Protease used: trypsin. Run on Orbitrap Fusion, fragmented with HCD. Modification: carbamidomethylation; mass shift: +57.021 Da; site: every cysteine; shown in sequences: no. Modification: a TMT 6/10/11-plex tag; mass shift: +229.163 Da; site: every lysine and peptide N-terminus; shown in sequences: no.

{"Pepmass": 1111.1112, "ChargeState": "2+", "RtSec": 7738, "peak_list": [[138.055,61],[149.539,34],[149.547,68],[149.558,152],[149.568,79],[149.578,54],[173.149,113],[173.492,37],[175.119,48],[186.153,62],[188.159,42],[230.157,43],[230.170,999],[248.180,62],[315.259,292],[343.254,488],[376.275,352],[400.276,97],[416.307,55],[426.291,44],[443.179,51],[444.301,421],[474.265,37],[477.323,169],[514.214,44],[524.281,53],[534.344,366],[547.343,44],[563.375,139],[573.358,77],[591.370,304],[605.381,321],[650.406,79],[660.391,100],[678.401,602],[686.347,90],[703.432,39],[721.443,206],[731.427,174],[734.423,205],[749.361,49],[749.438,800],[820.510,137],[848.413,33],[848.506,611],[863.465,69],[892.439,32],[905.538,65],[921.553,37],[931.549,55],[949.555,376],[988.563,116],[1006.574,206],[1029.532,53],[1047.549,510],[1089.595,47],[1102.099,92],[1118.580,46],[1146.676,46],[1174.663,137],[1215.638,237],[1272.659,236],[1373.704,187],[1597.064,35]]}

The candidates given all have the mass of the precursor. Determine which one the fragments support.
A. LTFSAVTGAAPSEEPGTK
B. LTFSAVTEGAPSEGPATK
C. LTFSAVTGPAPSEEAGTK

The peptide is LTFSAVTGPAPSEEAGTK (C). How many b and y ions match? 14 for A, 11 for B and 20 for C.

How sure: 99%
Explained peaks: tag ion at 230.170, b5+ at 749.438, b6+ at 848.506, b4+ at 678.401, y8+ at 1047.549, b1+ at 343.254, b2+ at 444.301, b7+ at 949.555, y3+ at 534.344, y1+ at 376.275, y4+ at 605.381, b3+ at 591.370, a1+ at 315.259, y10+ at 1215.638, y11+ at 1272.659, a5+ at 721.443, b8+ at 1006.574, y5+ at 734.423, y12+ at 1373.704, b5-H2O+ at 731.427, y2+ at 477.323, a3+ at 563.375, b10+ at 1174.663, a6+ at 820.510, b8-H2O+ at 988.563, b4-H2O+ at 660.391, parent-H2O++ at 1102.099, a4+ at 650.406, b3-H2O+ at 573.358, y6+ at 863.465, b7-H2O+ at 931.549, a2+ at 416.307, y8-H2O+ at 1029.532, internal-PSEE at 443.179, a10+ at 1146.676, y9+ at 1118.580, b2-H2O+ at 426.291, internal-PSEEA at 514.214, a7+ at 921.553